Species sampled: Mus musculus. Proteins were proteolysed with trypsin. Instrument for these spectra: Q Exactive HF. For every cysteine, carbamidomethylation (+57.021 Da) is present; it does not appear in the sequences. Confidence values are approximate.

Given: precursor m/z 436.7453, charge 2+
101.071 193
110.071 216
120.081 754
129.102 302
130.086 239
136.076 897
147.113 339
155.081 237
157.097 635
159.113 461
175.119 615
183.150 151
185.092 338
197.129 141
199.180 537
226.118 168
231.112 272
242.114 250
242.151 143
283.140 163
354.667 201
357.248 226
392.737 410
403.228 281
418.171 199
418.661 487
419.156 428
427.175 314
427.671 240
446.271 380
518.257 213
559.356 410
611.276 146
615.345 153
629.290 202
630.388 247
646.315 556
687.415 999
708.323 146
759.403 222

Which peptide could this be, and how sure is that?
ILQDIDR 0.99

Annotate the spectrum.
101.071 is imm(Q); 175.119 is y1; 199.180 is a2; 403.228 is y3; 518.257 is y4; 629.290 is y5-NH3; 646.315 is y5; 759.403 is y6

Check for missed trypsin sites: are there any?
No missed sites.

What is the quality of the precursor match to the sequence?
Theory gives m/z 436.7454; the error is then -0.3 ppm.

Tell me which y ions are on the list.
y1, y3, y4, y5 and y6.

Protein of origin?
Uncharacterized protein C5orf34 homolog (Q3UJC8), residues 626 to 632; number of other genes with the same peptide: 1.